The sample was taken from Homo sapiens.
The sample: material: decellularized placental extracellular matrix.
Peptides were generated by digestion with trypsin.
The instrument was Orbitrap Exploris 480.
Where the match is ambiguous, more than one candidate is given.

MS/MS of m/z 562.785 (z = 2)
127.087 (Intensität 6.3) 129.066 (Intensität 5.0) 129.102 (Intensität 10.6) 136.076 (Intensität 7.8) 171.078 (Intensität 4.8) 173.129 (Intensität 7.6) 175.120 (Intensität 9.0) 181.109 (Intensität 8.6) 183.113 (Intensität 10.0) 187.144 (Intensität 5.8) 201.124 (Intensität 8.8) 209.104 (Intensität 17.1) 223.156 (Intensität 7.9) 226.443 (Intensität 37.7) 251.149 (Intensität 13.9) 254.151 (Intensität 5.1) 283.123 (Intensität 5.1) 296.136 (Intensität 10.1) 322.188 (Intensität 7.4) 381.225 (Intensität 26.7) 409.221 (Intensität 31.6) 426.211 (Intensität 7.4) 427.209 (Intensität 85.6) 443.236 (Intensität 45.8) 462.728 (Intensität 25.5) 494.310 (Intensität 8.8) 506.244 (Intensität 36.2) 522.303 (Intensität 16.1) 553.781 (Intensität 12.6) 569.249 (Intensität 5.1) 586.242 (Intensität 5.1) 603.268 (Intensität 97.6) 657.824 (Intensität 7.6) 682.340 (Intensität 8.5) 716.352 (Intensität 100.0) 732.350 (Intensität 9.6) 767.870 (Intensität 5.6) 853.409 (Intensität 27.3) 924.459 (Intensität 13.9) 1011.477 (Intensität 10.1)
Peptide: LSAHLC[+57.0215]PNGR 99%
Modifications: carbamidomethylation on C6 | Formula: C46H77N17O14S | Intensity explained: 86% | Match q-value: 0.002 | Source protein: Fibrillin-1 (FBN1, P35555) | Species: Homo sapiens | Neutral mass: 1123.555 Da | Termini: one end was not made by the enzyme | Stretches of unproven order: P7-G9
Assignments: 716.352 is y6, 603.268 is y5, 427.209 is y7^2+, 443.236 is y4, 506.244 is y9^2+, 409.221 is b4, 853.409 is y7, 381.225 is a4, 462.728 is y8^2+, 209.104 is AH internal, 522.303 is b5, 924.459 is y8, 251.149 is HL internal, 553.781 is parent-H2O^2+, 1011.477 is y9, 296.136 is SAH internal, 183.113 is b2-H2O, 175.120 is y1, 494.310 is a5, 201.124 is b2, 181.109 is AH-CO internal, 682.340 is b6, 223.156 is HL-CO internal, 173.129 is a2, 322.188 is AHL internal, 426.211 is y4-NH3, 254.151 is b3-H2O, 586.242 is y5-NH3